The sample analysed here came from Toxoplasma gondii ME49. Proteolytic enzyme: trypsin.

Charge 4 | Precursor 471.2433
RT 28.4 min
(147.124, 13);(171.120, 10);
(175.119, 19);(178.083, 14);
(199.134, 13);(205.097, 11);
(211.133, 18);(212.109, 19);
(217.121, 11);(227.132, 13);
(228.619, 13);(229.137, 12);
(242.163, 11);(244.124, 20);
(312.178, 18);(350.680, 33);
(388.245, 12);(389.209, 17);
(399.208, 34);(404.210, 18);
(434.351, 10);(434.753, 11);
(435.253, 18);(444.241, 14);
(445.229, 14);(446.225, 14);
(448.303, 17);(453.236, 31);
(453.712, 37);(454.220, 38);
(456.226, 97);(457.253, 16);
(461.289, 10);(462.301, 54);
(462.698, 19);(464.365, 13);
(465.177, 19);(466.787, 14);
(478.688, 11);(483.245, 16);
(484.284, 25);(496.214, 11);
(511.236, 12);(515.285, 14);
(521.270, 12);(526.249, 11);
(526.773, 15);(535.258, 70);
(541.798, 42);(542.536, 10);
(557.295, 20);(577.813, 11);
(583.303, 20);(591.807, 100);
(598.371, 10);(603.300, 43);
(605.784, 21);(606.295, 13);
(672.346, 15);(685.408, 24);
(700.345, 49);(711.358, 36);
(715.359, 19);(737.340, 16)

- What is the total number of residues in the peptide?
  It has 16 residues.

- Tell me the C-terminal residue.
  It is arginine (R).

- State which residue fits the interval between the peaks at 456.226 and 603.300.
  With a residue mass of 147.068, phenylalanine (F) matches the gap of 147.074.

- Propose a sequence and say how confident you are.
  KFGQPNPHYIPFGSHR
Probability: 0.99

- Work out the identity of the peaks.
  y1 (175.119), y2 (312.178), y3 (399.208), y4 (456.226), y4++ (228.619), y5 (603.300), y6++ (350.680), y10+++ (404.210), y12++ (711.358), b6 (672.346), b10++ (591.807), int FG (205.097)

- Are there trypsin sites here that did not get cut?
  The number of missed sites is 1: after K1.